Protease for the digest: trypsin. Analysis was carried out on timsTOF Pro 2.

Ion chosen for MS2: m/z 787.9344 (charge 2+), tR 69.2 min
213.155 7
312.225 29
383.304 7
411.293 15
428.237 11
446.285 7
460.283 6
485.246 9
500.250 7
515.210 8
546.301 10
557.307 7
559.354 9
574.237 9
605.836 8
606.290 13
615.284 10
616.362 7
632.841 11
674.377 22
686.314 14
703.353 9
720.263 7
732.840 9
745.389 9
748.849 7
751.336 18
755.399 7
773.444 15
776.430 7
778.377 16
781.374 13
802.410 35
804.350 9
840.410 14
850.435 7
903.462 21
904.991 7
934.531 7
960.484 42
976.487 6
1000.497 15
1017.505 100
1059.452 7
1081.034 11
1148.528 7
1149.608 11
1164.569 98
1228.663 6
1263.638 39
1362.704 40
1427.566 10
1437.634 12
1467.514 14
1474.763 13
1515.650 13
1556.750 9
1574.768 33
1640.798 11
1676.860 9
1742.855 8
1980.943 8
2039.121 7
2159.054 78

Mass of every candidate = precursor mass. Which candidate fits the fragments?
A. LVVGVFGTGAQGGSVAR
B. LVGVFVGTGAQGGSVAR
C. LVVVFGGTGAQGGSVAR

Choose C, LVVVFGGTGAQGGSVAR. Matching b and y ions: 9 for A, 7 for B and 12 for C.

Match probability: 0.99
Peak identities:
546.30	y6
745.39	y8
802.41	y9
903.46	y10
960.48	y11
1017.51	y12
1164.57	y13
1263.64	y14
1362.70	y15
213.16	b2
312.23	b3
411.29	b4
773.44	b8
500.25	y12-18^2+